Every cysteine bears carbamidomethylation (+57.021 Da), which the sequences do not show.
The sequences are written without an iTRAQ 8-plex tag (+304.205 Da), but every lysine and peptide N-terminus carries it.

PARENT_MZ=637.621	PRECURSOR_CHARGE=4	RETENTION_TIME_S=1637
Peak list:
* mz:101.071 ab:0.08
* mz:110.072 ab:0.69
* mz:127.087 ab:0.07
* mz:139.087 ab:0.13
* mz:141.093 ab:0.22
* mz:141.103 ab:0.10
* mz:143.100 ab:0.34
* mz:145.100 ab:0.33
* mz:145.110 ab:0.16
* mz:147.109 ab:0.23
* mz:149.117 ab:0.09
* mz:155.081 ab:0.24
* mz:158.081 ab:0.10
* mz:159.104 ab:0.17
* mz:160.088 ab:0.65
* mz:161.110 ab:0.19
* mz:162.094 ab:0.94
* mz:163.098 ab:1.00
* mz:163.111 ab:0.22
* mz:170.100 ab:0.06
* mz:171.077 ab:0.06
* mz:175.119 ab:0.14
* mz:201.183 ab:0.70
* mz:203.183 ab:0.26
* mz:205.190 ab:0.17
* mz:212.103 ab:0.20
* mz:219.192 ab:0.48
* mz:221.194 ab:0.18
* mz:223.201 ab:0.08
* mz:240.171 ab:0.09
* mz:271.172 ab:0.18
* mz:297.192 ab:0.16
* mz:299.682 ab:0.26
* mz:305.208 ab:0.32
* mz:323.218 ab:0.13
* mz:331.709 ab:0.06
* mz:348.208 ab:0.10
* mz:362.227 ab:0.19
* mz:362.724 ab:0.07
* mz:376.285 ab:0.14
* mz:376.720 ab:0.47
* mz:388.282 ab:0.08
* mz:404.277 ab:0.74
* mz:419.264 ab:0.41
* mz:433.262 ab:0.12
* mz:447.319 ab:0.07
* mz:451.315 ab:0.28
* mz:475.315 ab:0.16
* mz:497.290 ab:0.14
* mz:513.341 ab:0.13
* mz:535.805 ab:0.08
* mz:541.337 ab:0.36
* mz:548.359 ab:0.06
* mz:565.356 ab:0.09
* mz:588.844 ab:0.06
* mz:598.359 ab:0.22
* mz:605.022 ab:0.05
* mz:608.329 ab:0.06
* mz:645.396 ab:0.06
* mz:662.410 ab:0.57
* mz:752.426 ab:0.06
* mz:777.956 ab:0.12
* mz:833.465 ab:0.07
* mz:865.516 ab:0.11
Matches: {"VHGPGIQSGTTNKPNK": "very high, 99%"}
PTMs: only the fixed ones | Cleavages seen: 10 of 15 | Organism: Homo sapiens | Precursor neutral mass: 2546.455 Da
Peaks accounted for:
| m/z | ion |
|---|---|
| 101.07 | Imm-Q |
| 110.07 | Imm-H |
| 212.10 | int(GPG) |
| 271.17 | b2++ |
| 299.68 | b3++ |
| 305.21 | whole tag |
| 331.71 | y3++ |
| 348.21 | b4++ |
| 376.29 | a1 |
| 376.72 | b5++ |
| 404.28 | b1 |
| 433.26 | b6++ |
| 451.32 | y1 |
| 497.29 | b7++ |
| 513.34 | a2 |
| 541.34 | b2 |
| 565.36 | y2 |
| 598.36 | b3 |
| 662.41 | y3 |
| 752.43 | b5 |
| 777.96 | y9++ |
| 833.47 | y10-NH3++ |
| 865.52 | b6 |

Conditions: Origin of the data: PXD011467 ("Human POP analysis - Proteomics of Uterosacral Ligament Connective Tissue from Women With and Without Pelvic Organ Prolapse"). Sample source (organism): Homo sapiens. Experimental condition: material: uterosacral ligament connective tissue. enzyme=trypsin. The experiment used Q Exactive as its mass spectrometer.